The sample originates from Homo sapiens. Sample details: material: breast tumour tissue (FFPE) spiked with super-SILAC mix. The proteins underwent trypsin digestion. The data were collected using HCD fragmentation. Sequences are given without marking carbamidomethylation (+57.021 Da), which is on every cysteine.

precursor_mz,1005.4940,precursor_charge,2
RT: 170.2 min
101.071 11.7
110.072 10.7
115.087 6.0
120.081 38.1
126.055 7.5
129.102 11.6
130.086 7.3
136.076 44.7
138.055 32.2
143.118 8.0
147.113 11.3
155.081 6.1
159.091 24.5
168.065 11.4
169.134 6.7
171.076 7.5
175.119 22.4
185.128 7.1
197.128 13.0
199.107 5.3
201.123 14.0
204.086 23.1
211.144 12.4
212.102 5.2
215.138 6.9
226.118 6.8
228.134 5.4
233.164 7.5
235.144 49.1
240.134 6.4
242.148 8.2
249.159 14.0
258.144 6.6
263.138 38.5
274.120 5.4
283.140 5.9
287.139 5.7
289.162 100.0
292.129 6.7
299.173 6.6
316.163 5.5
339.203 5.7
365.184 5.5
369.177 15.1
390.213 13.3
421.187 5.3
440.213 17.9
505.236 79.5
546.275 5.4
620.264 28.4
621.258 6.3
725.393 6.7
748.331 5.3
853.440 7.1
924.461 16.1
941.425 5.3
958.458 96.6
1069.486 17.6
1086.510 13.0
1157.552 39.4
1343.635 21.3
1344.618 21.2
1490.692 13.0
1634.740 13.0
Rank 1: VYIGSFWAQPLQN[Deamidated]TDNR, 99%
PTMs: deamidation on N13; Calculated monoisotopic mass: 2008.9643 Da; Explained intensity: 67%; Source protein: EH domain-containing protein 4 (EHD4, Q9H223)
Ions assigned: y2 at 289.162, y8 at 958.458, y4 at 505.236, a2 at 235.144, Imm-Y at 136.076, y10 at 1157.552, b2 at 263.138, Imm-F at 120.081, y5 at 620.264, Imm-W at 159.091, y1 at 175.119, y11 at 1343.635, y9-NH3 at 1069.486, b8 at 924.461, y12 at 1490.692, y9 at 1086.510, y14 at 1634.740, PL internal at 211.144, Imm-Q at 101.071, LQ internal at 242.148, QP internal at 226.118, GSF internal at 292.129, IGS internal at 258.144, IGS-H2O internal at 240.134, QPL internal at 339.203, GSF-H2O internal at 274.120, y8-NH3 at 941.425, SFW internal at 421.187